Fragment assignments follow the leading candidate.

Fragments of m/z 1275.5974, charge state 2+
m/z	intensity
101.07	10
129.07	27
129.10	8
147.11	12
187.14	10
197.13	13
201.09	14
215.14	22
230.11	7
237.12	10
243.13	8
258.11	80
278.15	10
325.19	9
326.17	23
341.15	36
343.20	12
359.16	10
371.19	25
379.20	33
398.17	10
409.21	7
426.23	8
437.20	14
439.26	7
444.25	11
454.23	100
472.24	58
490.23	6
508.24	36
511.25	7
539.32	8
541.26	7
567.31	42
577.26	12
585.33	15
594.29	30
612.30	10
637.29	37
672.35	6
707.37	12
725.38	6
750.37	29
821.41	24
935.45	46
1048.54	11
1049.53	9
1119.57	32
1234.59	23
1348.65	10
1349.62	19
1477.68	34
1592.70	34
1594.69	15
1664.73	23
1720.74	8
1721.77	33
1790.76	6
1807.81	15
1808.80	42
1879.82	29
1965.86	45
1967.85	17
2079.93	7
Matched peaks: 147.11 y1; 278.15 y2; 379.20 y3; 508.24 y4; 637.29 y5; 750.37 y6; 821.41 y7; 935.45 y8; 1048.54 y9; 1119.57 y10; 1234.59 y11; 1348.65 y12; 1477.68 y13; 1592.70 y14; 1807.81 y17; 1965.86 y19; 129.07 b2; 258.11 b3; 371.19 b4; 472.24 b5; 585.33 b6; 672.35 b7; 129.10 y1-H2O; 490.23 y4-H2O; 1790.76 y17-NH3; 454.23 b5-H2O; 567.31 b6-H2O; 725.38 b8-H2O; 101.07 a2; 230.11 a3; 343.20 a4; 444.25 a5; 187.14 int(IT-CO); 197.13 int(IT-H2O); 201.09 int(AE); 215.14 int(IT); 243.13 int(EI)
Sequence: GAEITISASGADENDALNALEETMK - very high
Mass error: -0.0 ppm
Share of listed intensity explained: 68%
Cleavages seen: 21 of 24
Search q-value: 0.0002
Source protein: Phosphocarrier protein HPr (ptsH, P08877)
Neutral mass: 2549.180 Da
Residues the ladder does not order: G1-A2, S9-A11

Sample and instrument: The analysed material came from Bacillus subtilis subsp. subtilis str. 168. Enzymatic digestion was performed using trypsin. Acquisition was done on Q Exactive.